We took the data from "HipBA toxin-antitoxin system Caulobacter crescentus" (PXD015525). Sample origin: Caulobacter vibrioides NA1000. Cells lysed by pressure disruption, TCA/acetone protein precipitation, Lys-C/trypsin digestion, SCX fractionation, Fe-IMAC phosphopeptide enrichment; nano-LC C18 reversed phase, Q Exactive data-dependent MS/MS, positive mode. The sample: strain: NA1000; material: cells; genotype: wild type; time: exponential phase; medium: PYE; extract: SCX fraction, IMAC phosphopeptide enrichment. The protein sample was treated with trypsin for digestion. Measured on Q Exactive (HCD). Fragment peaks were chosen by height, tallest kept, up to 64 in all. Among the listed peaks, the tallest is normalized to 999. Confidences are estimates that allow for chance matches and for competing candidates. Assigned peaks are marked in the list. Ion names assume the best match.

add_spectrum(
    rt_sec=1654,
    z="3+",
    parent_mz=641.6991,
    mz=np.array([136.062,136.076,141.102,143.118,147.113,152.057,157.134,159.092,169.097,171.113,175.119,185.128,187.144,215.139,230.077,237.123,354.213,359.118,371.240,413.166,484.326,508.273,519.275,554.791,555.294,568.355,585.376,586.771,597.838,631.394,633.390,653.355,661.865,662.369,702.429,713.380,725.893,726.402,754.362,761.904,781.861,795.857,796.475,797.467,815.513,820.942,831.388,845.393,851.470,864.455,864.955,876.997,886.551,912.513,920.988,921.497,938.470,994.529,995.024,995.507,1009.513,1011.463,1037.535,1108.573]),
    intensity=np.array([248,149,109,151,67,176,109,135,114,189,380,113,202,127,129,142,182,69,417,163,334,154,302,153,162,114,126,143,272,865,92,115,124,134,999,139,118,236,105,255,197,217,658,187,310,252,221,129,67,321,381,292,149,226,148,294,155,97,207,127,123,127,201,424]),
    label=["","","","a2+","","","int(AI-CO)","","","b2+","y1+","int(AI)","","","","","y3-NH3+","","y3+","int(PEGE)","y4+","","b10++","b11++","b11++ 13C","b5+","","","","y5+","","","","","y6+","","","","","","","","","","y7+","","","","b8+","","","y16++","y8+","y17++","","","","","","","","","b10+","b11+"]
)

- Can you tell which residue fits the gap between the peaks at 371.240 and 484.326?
  The interval measures 113.086 and matches leucine or isoleucine (L/I), residue mass 113.084.

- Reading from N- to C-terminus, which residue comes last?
  Arginine, i.e. R.

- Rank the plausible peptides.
  VAIQRGPEGEALAFLPVR, probability 99%

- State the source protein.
  GNAT-family holdfast biogenesis protein HfsK (hfsK, A0A0H3CE47), residues 55 to 72.

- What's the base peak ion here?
  The signal at m/z 702.429 corresponds to y6+, namely the last 6 residues (AFLPVR), charge 1+.

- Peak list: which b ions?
  b2, b5, b8, b10 and b11.

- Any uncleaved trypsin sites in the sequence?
  It contains 1, located after R5.